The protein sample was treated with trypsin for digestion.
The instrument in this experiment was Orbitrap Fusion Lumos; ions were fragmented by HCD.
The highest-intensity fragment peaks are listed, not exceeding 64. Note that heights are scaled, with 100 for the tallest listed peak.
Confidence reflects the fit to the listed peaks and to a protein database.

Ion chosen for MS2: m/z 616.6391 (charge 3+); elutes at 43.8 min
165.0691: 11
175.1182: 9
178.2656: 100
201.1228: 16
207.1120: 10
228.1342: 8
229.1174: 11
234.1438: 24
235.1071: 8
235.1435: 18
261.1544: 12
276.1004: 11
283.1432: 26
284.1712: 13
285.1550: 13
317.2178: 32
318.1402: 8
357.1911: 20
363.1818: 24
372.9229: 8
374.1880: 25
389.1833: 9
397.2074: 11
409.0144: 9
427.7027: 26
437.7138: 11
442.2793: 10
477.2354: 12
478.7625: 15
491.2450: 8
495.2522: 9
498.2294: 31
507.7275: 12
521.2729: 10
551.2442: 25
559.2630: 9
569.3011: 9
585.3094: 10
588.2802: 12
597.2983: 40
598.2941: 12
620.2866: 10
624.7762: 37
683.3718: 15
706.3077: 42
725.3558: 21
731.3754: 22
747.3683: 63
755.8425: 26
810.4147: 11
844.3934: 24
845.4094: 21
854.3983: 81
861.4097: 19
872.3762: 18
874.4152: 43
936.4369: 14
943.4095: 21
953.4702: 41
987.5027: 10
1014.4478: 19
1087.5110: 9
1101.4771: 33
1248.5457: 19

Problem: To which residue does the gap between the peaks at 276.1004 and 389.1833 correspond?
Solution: A difference of 113.0829 is observed; it matches leucine or isoleucine (L/I), residue mass 113.0841.

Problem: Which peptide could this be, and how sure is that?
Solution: M[Oxidation]QLKPMEINPEM[Oxidation]LNK, high, 98%

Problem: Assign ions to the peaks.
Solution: y6 (747.3683) | b7 (874.4152) | b5-NH3 (597.2983) | y6++ (374.1880) | y7-NH3 (844.3934) | y7 (861.4097) | y6-CH4SO (683.3718) | y2 (261.1544) | b2 (276.1004) | b7-CH4SO (810.4147) | b7++ (437.7138) | b8 (987.5027) | y4 (521.2729) | b3 (389.1833)

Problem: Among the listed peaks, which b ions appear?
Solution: b2, b3, b7 and b8.